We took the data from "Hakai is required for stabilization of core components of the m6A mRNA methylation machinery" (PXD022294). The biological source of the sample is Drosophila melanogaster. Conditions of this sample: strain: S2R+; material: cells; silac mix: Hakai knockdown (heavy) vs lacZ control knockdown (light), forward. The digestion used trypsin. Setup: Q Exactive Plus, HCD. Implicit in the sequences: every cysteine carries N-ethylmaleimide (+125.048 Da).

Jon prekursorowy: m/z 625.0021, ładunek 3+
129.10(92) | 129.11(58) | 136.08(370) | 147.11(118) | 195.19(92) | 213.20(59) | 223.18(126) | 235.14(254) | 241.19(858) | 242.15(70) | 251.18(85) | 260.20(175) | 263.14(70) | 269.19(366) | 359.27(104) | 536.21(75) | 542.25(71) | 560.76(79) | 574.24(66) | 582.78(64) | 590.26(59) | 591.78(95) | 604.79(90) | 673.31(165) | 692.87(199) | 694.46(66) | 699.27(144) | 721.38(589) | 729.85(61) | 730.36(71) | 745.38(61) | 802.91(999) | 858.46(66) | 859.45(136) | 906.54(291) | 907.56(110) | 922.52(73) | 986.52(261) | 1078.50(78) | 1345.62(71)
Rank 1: (+42.01)-LLYGPDEHPDHVVVIK
How sure: 0.80
Measured neutral mass: 1871.984 Da
Marked peaks: y1-H2O at 129.10, imm. Y at 136.08, y1 at 147.11, a2 at 241.19, b2-H2O at 251.18, y2 at 260.20, b2 at 269.19, y3 at 359.27, b10²⁺ at 590.26, y12²⁺ at 692.87, y6 at 694.46, y13²⁺ at 721.38, y14²⁺ at 802.91, y15²⁺ at 859.45, y8 at 906.54